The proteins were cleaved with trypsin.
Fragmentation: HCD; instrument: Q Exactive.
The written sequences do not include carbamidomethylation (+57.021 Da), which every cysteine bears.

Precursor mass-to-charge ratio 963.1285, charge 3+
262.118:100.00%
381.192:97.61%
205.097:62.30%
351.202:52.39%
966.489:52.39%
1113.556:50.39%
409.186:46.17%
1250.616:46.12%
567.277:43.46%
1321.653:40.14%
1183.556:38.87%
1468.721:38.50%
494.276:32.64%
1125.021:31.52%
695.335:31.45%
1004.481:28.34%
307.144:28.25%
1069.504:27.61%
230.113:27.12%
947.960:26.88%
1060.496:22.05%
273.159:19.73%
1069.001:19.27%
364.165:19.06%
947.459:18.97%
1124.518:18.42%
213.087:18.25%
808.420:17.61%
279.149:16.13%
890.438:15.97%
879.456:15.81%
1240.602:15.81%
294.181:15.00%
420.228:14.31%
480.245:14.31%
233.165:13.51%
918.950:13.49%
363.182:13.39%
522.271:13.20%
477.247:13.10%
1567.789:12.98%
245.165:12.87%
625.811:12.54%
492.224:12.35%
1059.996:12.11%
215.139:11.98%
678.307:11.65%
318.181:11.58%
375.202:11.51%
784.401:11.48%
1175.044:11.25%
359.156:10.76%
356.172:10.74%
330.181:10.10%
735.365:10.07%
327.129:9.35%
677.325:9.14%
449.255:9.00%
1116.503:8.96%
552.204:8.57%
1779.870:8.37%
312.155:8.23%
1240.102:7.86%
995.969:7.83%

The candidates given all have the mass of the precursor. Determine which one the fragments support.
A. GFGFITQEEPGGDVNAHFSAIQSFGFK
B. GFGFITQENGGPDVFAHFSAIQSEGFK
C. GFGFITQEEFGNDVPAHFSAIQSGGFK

The answer is B, GFGFITQENGGPDVFAHFSAIQSEGFK. Matched b and y ions per candidate: 11 for A, 27 for B and 12 for C.

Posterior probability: 0.99
Fragment ions: {"b2": 205.097, "int(PD)": 213.087, "int(IT)": 215.139, "int(TQ)": 230.113, "b3": 262.118, "y2": 294.181, "int(PDV)": 312.155, "int(GFI)": 318.181, "int(GGPD)": 327.129, "y3": 351.202, "int(FAH)": 356.172, "int(TQE)": 359.156, "a4": 381.192, "b4": 409.186, "y4": 480.245, "a5": 494.276, "b5": 522.271, "y5": 567.277, "y11 2+": 625.811, "y6-H2O": 677.325, "y6-NH3": 678.307, "y6": 695.335, "y14 2+": 784.401, "y7": 808.420, "y8": 879.456, "y16 2+": 890.438, "y17 2+": 918.950, "y18 2+": 947.459, "y18 2+ 13C": 947.960, "y9": 966.489, "y19 2+": 1004.481, "y20-H2O 2+": 1059.996, "y20-NH3 2+": 1060.496, "y20 2+": 1069.001, "y20 2+ 13C": 1069.504, "y10": 1113.556, "y21-NH3 2+": 1124.518, "y21-NH3 2+ 13C": 1125.021, "y22-NH3 2+": 1175.044, "y22 2+": 1183.556, "y23 2+": 1240.102, "y23 2+ 13C": 1240.602, "y11": 1250.616, "y12": 1321.653, "y13": 1468.721, "y14": 1567.789, "y16": 1779.870}